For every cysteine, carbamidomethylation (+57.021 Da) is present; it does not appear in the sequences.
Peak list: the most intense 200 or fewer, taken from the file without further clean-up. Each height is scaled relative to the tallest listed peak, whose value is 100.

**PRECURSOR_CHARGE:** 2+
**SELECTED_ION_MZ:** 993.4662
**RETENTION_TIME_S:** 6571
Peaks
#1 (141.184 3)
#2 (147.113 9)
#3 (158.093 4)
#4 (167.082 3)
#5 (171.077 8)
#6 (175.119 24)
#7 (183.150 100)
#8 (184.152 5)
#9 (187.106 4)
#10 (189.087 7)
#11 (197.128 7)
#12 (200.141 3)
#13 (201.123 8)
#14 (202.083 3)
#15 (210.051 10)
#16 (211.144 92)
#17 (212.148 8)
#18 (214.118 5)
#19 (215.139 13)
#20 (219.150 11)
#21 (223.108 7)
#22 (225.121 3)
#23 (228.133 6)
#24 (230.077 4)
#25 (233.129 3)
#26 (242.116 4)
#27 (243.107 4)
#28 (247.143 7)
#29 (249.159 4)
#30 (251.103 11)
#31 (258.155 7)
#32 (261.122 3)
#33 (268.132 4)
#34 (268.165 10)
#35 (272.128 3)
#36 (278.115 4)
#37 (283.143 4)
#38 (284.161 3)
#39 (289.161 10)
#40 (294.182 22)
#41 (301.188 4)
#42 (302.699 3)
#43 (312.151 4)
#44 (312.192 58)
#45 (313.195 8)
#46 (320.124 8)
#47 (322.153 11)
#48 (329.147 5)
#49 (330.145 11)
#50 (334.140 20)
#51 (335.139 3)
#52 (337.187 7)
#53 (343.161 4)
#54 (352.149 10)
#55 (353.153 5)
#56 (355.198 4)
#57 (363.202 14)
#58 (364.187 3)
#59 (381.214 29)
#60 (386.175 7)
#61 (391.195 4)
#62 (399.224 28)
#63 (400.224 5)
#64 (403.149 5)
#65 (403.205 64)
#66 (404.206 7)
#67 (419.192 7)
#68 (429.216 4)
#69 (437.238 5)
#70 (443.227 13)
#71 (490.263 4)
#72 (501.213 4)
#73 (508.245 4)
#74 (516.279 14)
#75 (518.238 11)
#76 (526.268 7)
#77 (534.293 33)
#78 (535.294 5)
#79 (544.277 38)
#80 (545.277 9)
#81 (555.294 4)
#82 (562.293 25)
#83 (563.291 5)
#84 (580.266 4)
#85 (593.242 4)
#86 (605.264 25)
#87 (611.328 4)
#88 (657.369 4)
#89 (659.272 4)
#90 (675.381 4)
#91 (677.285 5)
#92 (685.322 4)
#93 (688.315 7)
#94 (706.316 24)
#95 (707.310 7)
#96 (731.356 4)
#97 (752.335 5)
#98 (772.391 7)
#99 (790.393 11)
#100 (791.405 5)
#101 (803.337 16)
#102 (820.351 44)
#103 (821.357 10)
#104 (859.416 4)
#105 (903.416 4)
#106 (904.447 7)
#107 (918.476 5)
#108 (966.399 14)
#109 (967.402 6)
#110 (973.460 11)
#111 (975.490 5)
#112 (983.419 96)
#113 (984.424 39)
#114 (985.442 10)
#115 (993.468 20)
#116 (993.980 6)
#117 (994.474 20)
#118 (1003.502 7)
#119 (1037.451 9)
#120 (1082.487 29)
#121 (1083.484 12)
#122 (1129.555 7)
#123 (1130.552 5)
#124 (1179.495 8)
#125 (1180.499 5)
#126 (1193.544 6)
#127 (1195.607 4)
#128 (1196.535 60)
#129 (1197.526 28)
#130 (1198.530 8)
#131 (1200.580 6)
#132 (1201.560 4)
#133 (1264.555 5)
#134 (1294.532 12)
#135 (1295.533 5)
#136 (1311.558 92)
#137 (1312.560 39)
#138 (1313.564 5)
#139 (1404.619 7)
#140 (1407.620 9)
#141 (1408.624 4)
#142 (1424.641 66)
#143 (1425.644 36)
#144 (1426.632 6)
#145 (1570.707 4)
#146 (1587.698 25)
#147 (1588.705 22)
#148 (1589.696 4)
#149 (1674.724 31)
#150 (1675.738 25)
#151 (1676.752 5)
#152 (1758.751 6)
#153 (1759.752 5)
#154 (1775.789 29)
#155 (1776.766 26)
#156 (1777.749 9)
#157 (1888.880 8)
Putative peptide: PLTSYIDNVYNTSDNNR (prob. 99%)
Calculated mass: 1984.9126 Da; Error: +2.6 ppm; Explained intensity: 76%; Bond coverage: 16 of 16; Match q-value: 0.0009; Protein match: Apoptosis-linked gene 2-interacting protein X 1 (alx-1, P34552); Residues: 22-38; Order not fixed by the main ion series: none
Marked peaks: a2 183.150 | y8 983.419 | y11 1311.558 | b2 211.144 | y12 1424.641 | y3 403.205 | y10 1196.535 | b3 312.192 | y7 820.351 | y11+i 1312.560 | y8+i 984.424 | b5-H2O 544.277 | y12+i 1425.644 | a5 534.293 | y14 1674.724 | b4-H2O 381.214 | y9 1082.487 | y15 1775.789 | b4 399.224 | y13 1587.698 | y14+i 1675.738 | b5 562.293 | y5 605.264 | y6 706.316 | y1 175.119 | b3-H2O 294.182 | y13+i 1588.705 | prec²⁺ 993.468 | int. TSY-H2O 334.140 | y7-NH3 803.337 | y8-NH3 966.399 | int. LT 215.139 | y9+i 1083.484 | y11-NH3 1294.532 | b7 790.393 | int. SY 251.103 | y4 518.238 | int. TSY 352.149 | y7+i 821.357 | y2 289.161 | y12-NH3 1407.620 | b5-H2O+i 545.277 | int. TS-H2O 171.077 | b3+i 313.195 | y10-NH3 1179.495 | y16 1888.880 | b2+i 212.148 | y3-NH3 386.175 | int. SY-CO 223.108 | int. LT-H2O 197.128 | y3+i 404.206 | b8 904.447 | int. TS 189.087 | b9 1003.502 | b7-H2O 772.391 | y15-NH3 1758.751 | y8-NH3+i 967.402 | a2+i 184.152 | b5+i 563.291 | y11-NH3+i 1295.533 | b4+i 400.224 | int. NV 214.118 | y15-NH3+i 1759.752 | int. DNV 329.147 | y14+2i 1676.752 | y10-NH3+i 1180.499 | y11+2i 1313.564 | a5+i 535.294 | int. TSY+i 353.153 | int. DN 230.077 | y13+2i 1589.696 | y12-NH3+i 1408.624 | y13-NH3 1570.707 | b6 675.381 | int. IDN 343.161 | int. YN 278.115 | b6-H2O 657.369 | y1-NH3 158.093 | y4-NH3 501.213 | int. DN-CO 202.083 | int. SYI 364.187

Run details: The study's record names Caenorhabditis elegans and Homo sapiens. Digested with trypsin. The mass spectrometer used was Q Exactive HF, with HCD as the fragmentation method.